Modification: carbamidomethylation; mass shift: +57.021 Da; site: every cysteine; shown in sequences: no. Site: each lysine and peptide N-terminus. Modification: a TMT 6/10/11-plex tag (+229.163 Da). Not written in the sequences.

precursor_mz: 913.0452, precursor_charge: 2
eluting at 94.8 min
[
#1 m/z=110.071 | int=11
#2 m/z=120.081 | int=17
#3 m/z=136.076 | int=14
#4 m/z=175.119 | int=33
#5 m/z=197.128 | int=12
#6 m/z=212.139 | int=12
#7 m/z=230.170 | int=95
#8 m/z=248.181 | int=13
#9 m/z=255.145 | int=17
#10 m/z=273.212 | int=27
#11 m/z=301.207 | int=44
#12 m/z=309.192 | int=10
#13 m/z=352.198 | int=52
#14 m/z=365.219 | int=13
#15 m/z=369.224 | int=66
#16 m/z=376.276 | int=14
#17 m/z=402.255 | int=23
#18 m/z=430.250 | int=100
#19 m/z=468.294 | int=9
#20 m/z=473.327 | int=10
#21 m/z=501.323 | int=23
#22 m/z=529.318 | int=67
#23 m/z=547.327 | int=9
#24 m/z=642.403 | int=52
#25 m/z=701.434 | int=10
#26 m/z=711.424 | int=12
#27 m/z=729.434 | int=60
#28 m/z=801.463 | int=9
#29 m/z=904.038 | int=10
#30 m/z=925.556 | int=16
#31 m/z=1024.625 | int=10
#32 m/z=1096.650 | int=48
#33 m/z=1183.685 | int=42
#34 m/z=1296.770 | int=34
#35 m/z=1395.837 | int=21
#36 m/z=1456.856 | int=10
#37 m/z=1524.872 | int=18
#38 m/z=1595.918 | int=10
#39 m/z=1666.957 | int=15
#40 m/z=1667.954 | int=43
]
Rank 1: AEVLSPVVSVFVPPR
Confidence: confident, 99%
Lower-ranked matches: none found
Theoretical neutral mass: 1824.0712 Da | Error: +2.5 ppm | Intensity explained: 83% | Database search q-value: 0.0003 | Neutral mass: 1824.076 Da
Fragment annotation:
mz,ion
120.081,immonium F
175.119,y1
197.128,int(PV)
230.170,intact tag
255.145,y2-NH3
273.212,a1
301.207,b1
352.198,y3-NH3
369.224,y3
402.255,a2
430.250,b2
468.294,y4
501.323,a3
529.318,b3
642.403,b4
711.424,b5-H2O
729.434,b5
801.463,y7
904.038,prec-H2O^2
925.556,b7
1024.625,b8
1096.650,y10
1183.685,y11
1296.770,y12
1395.837,y13
1456.856,b12
1524.872,y14

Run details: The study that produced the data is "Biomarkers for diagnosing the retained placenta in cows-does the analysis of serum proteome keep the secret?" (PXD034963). This sample is of Bos taurus origin. Sample details: material: serum; time: 12-24 h after calving; mixed groups: retained placenta and physiologic puerperium samples plus pooled internal standard. The protease used was trypsin. Acquisition instrument: Q Exactive.